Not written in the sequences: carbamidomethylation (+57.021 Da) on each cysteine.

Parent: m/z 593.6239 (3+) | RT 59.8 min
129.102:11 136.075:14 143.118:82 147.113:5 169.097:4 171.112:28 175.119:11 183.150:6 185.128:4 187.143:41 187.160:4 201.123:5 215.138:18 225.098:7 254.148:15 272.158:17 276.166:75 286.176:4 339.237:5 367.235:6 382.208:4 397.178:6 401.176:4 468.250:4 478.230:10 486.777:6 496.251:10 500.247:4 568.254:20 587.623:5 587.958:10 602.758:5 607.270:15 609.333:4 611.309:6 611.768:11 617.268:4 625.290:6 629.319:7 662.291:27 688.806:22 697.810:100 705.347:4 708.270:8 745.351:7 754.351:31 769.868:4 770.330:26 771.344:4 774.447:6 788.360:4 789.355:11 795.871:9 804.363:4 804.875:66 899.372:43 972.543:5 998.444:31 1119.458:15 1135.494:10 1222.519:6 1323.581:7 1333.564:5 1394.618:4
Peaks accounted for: 175.119 is y1 +R | 276.166 is y2 +T | 478.230 is y4 +SD | 607.270 is y5 +E | 770.330 is y6 +Y | 899.372 is y7 +E | 998.444 is y8 +V | 1135.494 is y9 +H | 568.254 is y9++ | 1222.519 is y10 +S | 611.768 is y10++ | 1323.581 is y11 +T | 662.291 is y11++ | 1394.618 is y12 +A | 697.810 is y12++ | 754.351 is y13++ +I | 804.875 is y14++ +T | 171.112 is b2 +GI | 272.158 is b3 +T | 602.758 is y10-H2O++ | 688.806 is y12-H2O++ | 745.351 is y13-H2O++ | 795.871 is y14-H2O++ | 254.148 is b3-H2O | 367.235 is b4-H2O | 382.208 is b8-H2O++ | 143.118 is a2 | 587.623 is parent-H2O+++ | 185.128 is internal IA | 187.143 is internal IT-CO | 215.138 is internal IT | 225.098 is internal SH | 286.176 is internal TIA | 397.178 is internal ATSH | 136.075 is immonium Y | 587.958 is parent-H2O+++ 13C
Proposed peptides: {"GITIATSHVEYESDTR": 0.70, "GITIATSHVEYESESR": 0.30}
The evidence is split between these peptides.
Measured neutral mass: 1777.850 Da

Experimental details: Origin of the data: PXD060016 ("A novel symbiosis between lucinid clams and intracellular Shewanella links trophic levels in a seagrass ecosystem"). Sample conditions: organism: Loripes orbiculatus with symbionts (Candidatus Thiodiazotropha taylori, Shewanella sp.); material: gill tissue; setting: intertidal seagrass sediment. The digesting enzyme was trypsin. Spectra were recorded on Q Exactive HF using HCD fragmentation.